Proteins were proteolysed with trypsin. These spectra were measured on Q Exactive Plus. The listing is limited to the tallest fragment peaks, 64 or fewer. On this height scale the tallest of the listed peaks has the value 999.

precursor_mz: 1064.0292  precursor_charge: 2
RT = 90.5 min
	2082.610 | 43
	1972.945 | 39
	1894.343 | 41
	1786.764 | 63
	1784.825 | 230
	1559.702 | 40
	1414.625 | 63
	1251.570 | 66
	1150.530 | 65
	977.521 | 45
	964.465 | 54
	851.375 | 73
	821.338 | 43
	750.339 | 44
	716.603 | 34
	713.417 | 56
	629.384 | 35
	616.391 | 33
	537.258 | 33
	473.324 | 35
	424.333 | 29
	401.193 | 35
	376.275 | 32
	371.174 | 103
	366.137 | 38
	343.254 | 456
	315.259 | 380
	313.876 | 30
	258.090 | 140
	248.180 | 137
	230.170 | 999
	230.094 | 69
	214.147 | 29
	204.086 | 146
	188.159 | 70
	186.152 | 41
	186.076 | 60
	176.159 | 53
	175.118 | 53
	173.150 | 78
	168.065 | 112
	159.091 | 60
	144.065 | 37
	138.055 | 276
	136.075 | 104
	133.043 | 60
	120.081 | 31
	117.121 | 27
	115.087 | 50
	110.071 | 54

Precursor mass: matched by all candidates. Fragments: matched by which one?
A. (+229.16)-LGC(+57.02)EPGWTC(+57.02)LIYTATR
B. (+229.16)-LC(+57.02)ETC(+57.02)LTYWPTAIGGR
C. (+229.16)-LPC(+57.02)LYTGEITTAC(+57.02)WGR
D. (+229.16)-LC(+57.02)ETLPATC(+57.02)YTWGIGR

Candidate C. b and y ions matched: 3 for A, 3 for B, 11 for C and 3 for D.

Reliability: near certain
Assignments:
y1: 175.118
y6: 750.339
y7: 851.375
y8: 964.465
y10: 1150.530
y11: 1251.570
y12: 1414.625
y15: 1784.825
b1: 343.254
b4: 713.417
b6: 977.521
y3-NH3: 401.193
a1: 315.259
PC(+57.02)L internal: 371.174
immonium C(cam): 133.043
immonium Y: 136.075
immonium W: 159.091
tag ion: 230.170